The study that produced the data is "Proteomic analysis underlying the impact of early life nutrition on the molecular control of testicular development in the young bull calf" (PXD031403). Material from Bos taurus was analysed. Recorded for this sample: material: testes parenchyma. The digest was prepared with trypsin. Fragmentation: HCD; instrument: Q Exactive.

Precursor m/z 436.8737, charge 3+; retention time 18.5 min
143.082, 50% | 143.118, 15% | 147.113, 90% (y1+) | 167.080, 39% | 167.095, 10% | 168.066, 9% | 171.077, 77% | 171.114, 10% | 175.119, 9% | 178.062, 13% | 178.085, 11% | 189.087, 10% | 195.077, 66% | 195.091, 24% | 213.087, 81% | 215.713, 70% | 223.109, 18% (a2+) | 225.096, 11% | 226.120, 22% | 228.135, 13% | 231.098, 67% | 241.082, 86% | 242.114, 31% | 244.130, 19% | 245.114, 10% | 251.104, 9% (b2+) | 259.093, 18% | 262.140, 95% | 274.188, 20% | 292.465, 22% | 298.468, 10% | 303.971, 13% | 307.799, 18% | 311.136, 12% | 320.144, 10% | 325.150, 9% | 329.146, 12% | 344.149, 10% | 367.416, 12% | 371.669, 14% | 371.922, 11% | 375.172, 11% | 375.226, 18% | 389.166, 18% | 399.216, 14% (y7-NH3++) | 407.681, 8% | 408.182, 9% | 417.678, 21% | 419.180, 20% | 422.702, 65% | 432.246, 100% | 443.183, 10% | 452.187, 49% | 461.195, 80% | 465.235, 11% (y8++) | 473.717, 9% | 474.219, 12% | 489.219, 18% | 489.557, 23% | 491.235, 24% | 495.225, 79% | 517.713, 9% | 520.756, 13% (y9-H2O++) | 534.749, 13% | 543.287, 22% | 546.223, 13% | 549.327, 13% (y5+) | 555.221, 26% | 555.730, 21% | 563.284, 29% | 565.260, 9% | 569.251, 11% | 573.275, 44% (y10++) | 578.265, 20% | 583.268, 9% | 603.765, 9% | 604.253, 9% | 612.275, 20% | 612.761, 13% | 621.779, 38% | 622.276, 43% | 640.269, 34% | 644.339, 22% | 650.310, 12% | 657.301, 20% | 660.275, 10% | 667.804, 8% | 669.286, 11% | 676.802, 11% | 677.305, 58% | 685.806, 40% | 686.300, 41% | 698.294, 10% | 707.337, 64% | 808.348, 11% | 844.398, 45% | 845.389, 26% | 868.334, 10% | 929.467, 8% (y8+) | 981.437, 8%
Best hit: YSEDQHSTTLK, high
PTMs: none
Calculated mass: 1307.5994 Da
Bonds covered: 5 of 10
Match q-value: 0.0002
Neutral mass: 1307.599 Da
Order taken from the database: D4-H6, S7-L10